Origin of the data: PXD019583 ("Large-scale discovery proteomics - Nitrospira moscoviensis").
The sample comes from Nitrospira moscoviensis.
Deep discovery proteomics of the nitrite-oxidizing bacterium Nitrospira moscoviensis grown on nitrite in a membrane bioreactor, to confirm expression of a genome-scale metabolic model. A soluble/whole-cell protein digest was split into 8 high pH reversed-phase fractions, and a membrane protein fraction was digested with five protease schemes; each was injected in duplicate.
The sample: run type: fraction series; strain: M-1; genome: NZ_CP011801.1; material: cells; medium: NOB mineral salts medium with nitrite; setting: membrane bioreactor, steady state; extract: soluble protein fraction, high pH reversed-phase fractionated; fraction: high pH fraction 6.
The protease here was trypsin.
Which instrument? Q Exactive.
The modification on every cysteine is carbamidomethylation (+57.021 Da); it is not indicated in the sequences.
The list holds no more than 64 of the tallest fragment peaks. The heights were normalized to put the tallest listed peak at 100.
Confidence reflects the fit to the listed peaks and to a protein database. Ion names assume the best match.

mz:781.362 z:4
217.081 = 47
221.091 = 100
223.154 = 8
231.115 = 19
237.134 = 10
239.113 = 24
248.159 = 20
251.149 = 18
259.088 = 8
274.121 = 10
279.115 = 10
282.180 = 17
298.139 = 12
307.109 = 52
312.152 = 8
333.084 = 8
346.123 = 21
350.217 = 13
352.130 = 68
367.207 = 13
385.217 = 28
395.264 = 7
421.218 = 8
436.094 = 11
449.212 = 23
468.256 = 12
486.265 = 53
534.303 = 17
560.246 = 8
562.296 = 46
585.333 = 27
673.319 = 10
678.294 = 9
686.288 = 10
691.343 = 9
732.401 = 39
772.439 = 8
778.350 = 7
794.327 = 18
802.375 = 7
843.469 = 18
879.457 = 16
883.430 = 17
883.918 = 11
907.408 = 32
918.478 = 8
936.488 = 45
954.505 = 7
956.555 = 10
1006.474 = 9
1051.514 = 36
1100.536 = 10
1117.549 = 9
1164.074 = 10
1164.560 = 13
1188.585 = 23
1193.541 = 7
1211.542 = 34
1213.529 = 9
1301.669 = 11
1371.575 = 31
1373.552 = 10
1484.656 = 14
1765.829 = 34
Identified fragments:
y2 +TK: 248.159
y3 +H: 385.217
y4 +T: 486.265
y5 +V: 585.333
y6 +F: 732.401
y8 +GF: 936.488
y9 +D: 1051.514
y10 +C: 1211.542
y11 +C: 1371.575
y11++: 686.288
y12 +L: 1484.656
y13++ +A: 778.350
y15 +PL: 1765.829
b2 +GY: 221.091
b3 +M: 352.130
y3-H2O: 367.207
y4-H2O: 468.256
y8-H2O: 918.478
y10-H2O: 1193.541
int. SE: 217.081
int. HL-CO: 223.154
int. MV: 231.115
int. VH: 237.134
int. TH: 239.113
int. HL: 251.149
int. LC: 274.121
int. PLA: 282.180
int. PDV: 312.152
int. CDG: 333.084
int. SEE: 346.123
int. VHL: 350.217
int. LPLA: 395.264
int. CCD: 436.094
int. PDVH: 449.212
int. PDVHL: 562.296
Top hit: GYMVSEEPDVHLPLALCCDGFFVTHTK
ID confidence: 99%
Elemental formula: C139H208N34O42S3
Bond coverage: 14 of 26
From protein: Pyruvate:ferredoxin oxidoreductase alpha subunit (porA, A0A0K2G8Q9)
Species: Nitrospira moscoviensis